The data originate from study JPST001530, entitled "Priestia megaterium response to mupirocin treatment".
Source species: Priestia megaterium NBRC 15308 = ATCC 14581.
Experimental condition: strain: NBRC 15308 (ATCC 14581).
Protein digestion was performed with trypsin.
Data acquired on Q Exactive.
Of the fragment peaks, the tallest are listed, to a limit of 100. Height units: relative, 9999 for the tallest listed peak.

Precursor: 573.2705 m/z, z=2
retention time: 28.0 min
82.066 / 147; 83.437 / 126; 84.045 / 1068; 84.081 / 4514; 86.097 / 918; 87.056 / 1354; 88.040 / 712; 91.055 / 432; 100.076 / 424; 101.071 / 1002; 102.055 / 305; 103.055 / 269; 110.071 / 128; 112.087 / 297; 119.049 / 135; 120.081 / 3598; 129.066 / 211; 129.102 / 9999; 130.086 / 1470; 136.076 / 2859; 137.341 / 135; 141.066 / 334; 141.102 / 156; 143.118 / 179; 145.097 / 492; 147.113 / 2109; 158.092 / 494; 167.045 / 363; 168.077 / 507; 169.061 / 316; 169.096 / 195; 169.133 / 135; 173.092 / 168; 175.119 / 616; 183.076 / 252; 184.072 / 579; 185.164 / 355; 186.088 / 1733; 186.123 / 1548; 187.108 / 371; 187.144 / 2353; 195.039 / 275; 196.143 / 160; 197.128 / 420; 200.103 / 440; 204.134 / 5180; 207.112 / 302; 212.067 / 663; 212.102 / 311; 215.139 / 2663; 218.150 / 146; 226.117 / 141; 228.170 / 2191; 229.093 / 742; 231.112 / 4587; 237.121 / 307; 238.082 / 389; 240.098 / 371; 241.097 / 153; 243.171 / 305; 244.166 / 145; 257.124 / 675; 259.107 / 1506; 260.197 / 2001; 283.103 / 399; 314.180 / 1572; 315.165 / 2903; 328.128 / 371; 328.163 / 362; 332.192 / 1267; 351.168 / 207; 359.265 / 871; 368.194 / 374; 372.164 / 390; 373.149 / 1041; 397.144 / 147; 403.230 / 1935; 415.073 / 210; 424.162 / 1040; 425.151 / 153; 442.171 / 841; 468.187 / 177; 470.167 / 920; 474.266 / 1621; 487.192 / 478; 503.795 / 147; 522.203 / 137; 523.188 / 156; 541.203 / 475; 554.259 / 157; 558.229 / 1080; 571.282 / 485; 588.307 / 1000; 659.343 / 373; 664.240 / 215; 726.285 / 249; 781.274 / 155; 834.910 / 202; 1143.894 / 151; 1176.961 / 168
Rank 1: [Gln->pyro-Glu]-QFNNANAAQGK (99%)
Error: +0.3 ppm
Bond coverage: 9 of 10
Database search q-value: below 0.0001
Organism: Priestia megaterium
Residues whose order the peaks leave open: Q1-F2
What each peak is: [(129.10, "y1-H2O"), (204.13, "y2"), (231.11, "a2"), (84.08, "imm(K-NH3)"), (120.08, "imm(F)"), (315.17, "y3-NH3"), (147.11, "y1"), (403.23, "y4"), (474.27, "y5"), (314.18, "y3-H2O"), (186.12, "y2-H2O"), (259.11, "b2"), (130.09, "y1-NH3"), (87.06, "imm(N)"), (332.19, "y3"), (558.23, "b5"), (84.05, "a1"), (373.15, "b3"), (101.07, "imm(Q)"), (588.31, "y6"), (470.17, "b4-NH3"), (257.12, "internal ANA"), (571.28, "y6-NH3"), (487.19, "b4"), (541.20, "b5-NH3"), (659.34, "y7"), (187.11, "y2-NH3"), (328.16, "internal ANAA"), (726.29, "b7-NH3"), (241.10, "b2-H2O")]